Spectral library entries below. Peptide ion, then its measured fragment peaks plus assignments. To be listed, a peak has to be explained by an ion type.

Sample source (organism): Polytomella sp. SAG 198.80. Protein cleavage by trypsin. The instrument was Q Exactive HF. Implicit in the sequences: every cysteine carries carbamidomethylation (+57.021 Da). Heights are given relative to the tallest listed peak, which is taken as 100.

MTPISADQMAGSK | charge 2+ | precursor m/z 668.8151
[183.149,7] internal PI-CO|[205.100,2] a2|
[211.144,2] internal PI|[233.094,1] b2|
[291.166,2] y3|[362.202,4] y4|
[484.241,1] internal PISAD|[493.244,4] y5|
[552.774,4] y11^2+|[604.272,4] y6-NH3|
[621.299,7] y6|[736.328,8] y7|
[807.364,12] y8|[876.382,10] y9-H2O|
[894.396,100] y9|[1007.476,28] y10|
[1104.532,26] y11
Confidence in the match: confident, 99%

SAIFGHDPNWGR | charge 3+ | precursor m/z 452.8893
[110.072,4] immonium H|[120.081,3] immonium F|
[131.081,5] a2|[159.077,2] b2|
[175.119,3] y1|[195.088,2] internal GH|
[253.093,4] internal HD|[310.114,3] internal GHD|
[342.157,2] internal FGH|[418.224,2] y3|
[441.205,6] y7^2+|[457.181,8] internal FGHD|
[469.716,6] y8^2+|[515.236,2] y4-NH3|
[612.286,5] y5-NH3|[629.315,100] y5|
[744.344,19] y6|[938.426,7] y8
Confidence in the match: confident, 99%

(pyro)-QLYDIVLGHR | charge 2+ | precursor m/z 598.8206
[110.071,2] immonium H|[136.075,14] immonium Y|
[143.117,1] internal LG-CO|[171.112,1] internal LG|
[175.118,11] y1|[197.128,4] a2|
[207.111,3] b2-H2O|[251.100,2] internal YD-CO|
[279.096,17] internal YD|[295.147,2] y2-NH3|
[312.175,2] y2|[369.197,27] y3|
[388.183,7] b3|[465.250,4] y4-NH3|
[475.214,3] a4|[482.281,62] y4|
[503.209,40] b4|[564.323,5] y5-NH3|
[581.349,100] y5|[588.301,9] a5|
[616.290,8] b5|[694.430,43] y6|
[809.458,59] y7|[972.512,17] y8
Confidence in the match: confident, 99%

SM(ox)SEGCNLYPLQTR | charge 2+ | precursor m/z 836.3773
[136.076,2] immonium Y|[175.119,5] y1|
[235.075,4] b2|[276.168,2] y2|
[322.107,2] b3|[404.224,3] y3|
[614.362,100] y5|[777.423,49] y6|
[804.378,13] precursor-CH4SO^2+|[1004.550,25] y8
Confidence in the match: confident, 99%